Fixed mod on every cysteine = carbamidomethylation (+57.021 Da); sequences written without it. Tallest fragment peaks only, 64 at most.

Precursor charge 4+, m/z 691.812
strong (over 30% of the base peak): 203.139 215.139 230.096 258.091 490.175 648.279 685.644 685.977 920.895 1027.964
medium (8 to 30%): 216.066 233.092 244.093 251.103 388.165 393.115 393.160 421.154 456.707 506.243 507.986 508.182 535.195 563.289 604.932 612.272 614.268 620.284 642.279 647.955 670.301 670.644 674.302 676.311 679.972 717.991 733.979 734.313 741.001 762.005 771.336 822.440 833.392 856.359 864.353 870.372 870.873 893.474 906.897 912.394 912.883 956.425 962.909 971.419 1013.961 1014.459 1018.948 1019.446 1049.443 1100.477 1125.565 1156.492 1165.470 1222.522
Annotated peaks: y2 +AL at 203.139; b2 +TL at 215.139; b9 at 956.425; b11 +HE at 1222.522; b17(2+) at 971.419; b17(3+) at 647.955; b18(2+) +I at 1027.964; b18(3+) at 685.644; b19(3+) +P at 717.991; b20(2+) +C at 1156.492; b20(3+) at 771.336; b17-NH3(2+) at 962.909; b18-H2O(2+) at 1018.948; b18-NH3(2+) at 1019.446; int(CNI) at 388.165; int(PYC) at 421.154; int(PCYS) at 508.182; int(PYCN) at 535.195; int(PYCNI) at 648.279; b18(3+) 13C at 685.977
ID: TLTCGSHAQHEGKPYCNIPCYSAL 0.85
Monoisotopic mass: 2763.2203 Da
Share of listed intensity explained: 41%
Source protein: LIM zinc-binding domain-containing protein (NEMVEDRAFT_v1g132315, A7SUJ8)
Location: 37-60
Taxon: Nematostella vectensis

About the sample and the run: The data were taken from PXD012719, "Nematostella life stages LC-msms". The sample comes from Nematostella vectensis. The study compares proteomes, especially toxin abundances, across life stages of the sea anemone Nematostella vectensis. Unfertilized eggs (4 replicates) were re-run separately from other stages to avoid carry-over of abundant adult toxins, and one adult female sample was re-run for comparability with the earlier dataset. Eggs dejellied with cysteine; lysis in 8 M urea/ammonium bicarbonate, DTT/iodoacetamide, trypsin digestion, C18 StageTip desalting; nanoUHPLC 180-min gradient on 50 cm PepMap C18, Q Exactive Plus, data-dependent top-15 HCD. Enzyme used for proteolysis: trypsin. Precursors were fragmented using HCD.